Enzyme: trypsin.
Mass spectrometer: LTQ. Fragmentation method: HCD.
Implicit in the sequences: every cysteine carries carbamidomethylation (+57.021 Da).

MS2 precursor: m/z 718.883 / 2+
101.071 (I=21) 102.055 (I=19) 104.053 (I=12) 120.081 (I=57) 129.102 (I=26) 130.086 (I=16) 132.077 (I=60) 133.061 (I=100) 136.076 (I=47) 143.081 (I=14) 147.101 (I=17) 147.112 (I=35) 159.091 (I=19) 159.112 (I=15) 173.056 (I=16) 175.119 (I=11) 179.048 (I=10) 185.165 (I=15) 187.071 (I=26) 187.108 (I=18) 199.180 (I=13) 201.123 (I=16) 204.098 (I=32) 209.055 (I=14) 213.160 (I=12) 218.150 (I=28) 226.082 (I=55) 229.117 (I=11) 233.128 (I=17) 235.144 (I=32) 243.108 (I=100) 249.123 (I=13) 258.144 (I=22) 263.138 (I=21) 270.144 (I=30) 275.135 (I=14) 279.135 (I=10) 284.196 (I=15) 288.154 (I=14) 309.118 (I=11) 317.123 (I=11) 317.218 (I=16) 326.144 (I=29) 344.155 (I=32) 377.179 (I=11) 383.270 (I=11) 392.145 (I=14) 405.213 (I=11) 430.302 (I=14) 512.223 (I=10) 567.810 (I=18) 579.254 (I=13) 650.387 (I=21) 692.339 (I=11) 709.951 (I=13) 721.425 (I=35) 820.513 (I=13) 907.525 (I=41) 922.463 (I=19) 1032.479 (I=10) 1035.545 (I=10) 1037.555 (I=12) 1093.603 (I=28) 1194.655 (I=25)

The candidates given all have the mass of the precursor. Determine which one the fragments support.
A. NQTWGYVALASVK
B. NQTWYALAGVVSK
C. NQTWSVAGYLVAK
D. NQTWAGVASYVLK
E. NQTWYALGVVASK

C, peptide NQTWSVAGYLVAK. Count of matched b and y ions: 6 for A, 6 for B, 11 for C, 6 for D and 6 for E.

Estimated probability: 0.99
Assigned peaks:
147.112: y1
218.150: y2
317.218: y3
430.302: y4
650.387: y6
721.425: y7
907.525: y9
1093.603: y10
1194.655: y11
243.108: b2
344.155: b3
129.102: y1-18
130.086: y1-17
201.123: y2-17
226.082: b2-17
326.144: b3-18
512.223: b4-18
258.144: int. SVA
284.196: int. LVA
405.213: int. AGYL
101.071: Q immonium
136.076: Y immonium
159.091: W immonium